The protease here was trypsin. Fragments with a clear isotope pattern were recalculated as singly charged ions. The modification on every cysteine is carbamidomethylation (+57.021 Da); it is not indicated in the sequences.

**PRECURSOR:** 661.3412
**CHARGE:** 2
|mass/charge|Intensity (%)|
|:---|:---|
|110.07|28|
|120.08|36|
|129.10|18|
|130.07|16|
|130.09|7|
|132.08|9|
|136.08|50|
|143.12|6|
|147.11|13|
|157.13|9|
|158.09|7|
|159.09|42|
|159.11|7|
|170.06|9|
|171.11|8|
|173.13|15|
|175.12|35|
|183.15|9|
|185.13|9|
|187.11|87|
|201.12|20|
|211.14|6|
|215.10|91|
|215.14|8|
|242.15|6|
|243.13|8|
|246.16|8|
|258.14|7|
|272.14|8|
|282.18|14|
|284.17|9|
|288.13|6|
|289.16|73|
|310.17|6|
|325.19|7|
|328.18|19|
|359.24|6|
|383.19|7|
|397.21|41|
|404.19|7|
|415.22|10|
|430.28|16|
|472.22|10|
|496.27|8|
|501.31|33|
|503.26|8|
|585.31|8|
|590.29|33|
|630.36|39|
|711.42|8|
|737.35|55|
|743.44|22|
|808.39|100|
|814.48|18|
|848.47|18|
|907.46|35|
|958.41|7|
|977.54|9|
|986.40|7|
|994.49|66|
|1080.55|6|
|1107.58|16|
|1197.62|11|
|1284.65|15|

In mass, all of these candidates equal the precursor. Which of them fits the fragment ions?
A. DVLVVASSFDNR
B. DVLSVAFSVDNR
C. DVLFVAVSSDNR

B = DVLSVAFSVDNR. For the b and y ions, the match counts are 7 for A, 13 for B and 7 for C.

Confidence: 0.99
Ions assigned: 175.12 is y1, 289.16 is y2, 404.19 is y3, 503.26 is y4, 590.29 is y5, 737.35 is y6, 808.39 is y7, 907.46 is y8, 994.49 is y9, 1107.58 is y10, 215.10 is b2, 328.18 is b3, 415.22 is b4, 158.09 is y1-NH3, 272.14 is y2-NH3, 310.17 is b3-H2O, 397.21 is b4-H2O, 496.27 is b5-H2O, 187.11 is a2, 143.12 is int. VA-CO, 171.11 is int. VA, 173.13 is int. LS-CO, 201.12 is int. LS, 258.14 is int. SVA, 120.08 is F immonium